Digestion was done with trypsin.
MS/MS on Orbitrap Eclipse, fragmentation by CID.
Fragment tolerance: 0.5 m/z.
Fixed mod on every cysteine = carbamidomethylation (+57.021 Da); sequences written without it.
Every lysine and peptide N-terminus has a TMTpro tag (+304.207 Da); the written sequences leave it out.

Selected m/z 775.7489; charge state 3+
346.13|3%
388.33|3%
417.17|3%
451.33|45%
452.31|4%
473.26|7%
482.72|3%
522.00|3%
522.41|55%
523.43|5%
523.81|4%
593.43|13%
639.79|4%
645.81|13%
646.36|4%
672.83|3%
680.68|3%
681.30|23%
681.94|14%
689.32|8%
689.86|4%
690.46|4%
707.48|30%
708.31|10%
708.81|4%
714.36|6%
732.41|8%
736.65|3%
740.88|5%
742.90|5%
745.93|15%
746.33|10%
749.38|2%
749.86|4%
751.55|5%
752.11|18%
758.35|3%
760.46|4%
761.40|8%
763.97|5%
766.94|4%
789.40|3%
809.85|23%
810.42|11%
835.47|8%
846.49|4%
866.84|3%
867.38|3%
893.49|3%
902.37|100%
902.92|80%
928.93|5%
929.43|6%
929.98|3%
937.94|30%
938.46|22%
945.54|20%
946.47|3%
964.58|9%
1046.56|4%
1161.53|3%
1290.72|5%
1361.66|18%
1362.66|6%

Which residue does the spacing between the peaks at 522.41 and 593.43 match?
With a residue mass of 71.04, alanine (A) matches the gap of 71.02.

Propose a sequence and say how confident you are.
VADAAGGVTDEAWANAAK
Match confidence: 99%

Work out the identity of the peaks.
451.33 y1, 522.41 y2, 593.43 y3, 707.48 y4, 964.58 y6, 732.41 b5, 789.40 b6, 846.49 b7, 945.54 b8, 1046.56 b9, 523.81 b9++, 1161.53 b10, 1290.72 b11, 645.81 b11++, 1361.66 b12, 681.30 b12++, 809.85 b14++, 902.37 b16++, 937.94 b17++, 714.36 b5-H2O, 893.49 b16-H2O++, 928.93 b17-H2O++, 452.31 y1 isotope, 523.43 y2 isotope, 708.31 y4 isotope, 946.47 b8 isotope